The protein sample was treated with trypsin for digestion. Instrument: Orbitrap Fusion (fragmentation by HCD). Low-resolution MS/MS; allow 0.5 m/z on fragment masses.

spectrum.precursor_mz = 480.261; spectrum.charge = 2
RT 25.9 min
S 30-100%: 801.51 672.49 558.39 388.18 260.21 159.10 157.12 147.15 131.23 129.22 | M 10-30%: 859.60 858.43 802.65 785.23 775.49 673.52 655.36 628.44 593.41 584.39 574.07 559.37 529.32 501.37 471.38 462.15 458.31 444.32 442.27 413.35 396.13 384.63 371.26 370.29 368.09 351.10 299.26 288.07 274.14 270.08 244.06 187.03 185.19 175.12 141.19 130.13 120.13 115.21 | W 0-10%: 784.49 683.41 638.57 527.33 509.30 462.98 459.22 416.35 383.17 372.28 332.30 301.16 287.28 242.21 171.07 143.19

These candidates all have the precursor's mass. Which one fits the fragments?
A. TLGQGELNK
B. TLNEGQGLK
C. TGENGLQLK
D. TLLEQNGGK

C, namely TGENGLQLK. How many b and y ions match? 2 for A, 4 for B, 11 for C and 2 for D.

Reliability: 99%
Fragment annotation: a2 at 131.23 | y1 at 147.15 | b2 at 159.10 | y2-H2O at 242.21 | y2 at 260.21 | b3-H2O at 270.08 | b3 at 288.07 | y3-H2O at 370.29 | y3-NH3 at 371.26 | y3-NH3 13C at 372.28 | y3 at 388.18 | b5 at 459.22 | parent-H2O++ at 471.38 | y4 at 501.37 | y5 at 558.39 | y5 13C at 559.37 | y6-NH3 at 655.36 | y6 at 672.49 | y6 13C at 673.52 | y7 at 801.51 | y7 13C at 802.65 | y8 at 858.43 | y8 13C at 859.60